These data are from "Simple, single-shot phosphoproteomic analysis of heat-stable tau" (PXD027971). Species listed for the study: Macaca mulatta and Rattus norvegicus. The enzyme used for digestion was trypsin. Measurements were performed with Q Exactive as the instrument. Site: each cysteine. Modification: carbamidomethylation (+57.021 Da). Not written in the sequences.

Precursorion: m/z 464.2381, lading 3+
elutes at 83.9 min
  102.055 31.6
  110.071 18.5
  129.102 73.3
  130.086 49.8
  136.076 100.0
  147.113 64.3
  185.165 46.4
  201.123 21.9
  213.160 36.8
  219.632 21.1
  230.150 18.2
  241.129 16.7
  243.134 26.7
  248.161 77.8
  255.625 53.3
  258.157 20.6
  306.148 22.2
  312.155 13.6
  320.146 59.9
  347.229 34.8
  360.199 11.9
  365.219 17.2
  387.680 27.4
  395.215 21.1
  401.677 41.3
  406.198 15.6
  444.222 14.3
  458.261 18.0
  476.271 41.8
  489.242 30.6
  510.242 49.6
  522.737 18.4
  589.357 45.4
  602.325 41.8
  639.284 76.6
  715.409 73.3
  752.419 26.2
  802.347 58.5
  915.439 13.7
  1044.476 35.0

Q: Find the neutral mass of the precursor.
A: Subtract 1.00728 from the m/z and multiply the result by 3: 1389.692 Da.

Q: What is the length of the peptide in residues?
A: Peptide length = 11 residues.

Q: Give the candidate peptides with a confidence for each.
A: TRHDEYLEVTK
Probability correct: 0.99

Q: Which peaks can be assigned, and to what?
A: 147.11 -> y1 | 248.16 -> y2 | 347.23 -> y3 | 476.27 -> y4 | 589.36 -> y5 | 752.42 -> y6 | 258.16 -> b2 | 395.22 -> b3 | 510.24 -> b4 | 255.63 -> b4^2 | 639.28 -> b5 | 320.15 -> b5^2 | 802.35 -> b6 | 401.68 -> b6^2 | 915.44 -> b7 | 1044.48 -> b8 | 522.74 -> b8^2 | 129.10 -> y1-H2O | 130.09 -> y1-NH3 | 230.15 -> y2-H2O | 458.26 -> y4-H2O | 241.13 -> b2-NH3 | 201.12 -> internal-VT | 243.13 -> internal-LE | 406.20 -> internal-EYL | 102.06 -> imm E | 110.07 -> imm H | 136.08 -> imm Y

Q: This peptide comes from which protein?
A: Microtubule-associated protein 1A (Map1a, P34926, Rattus norvegicus), residues 2181 to 2191; it is shared, with other genes numbering 3.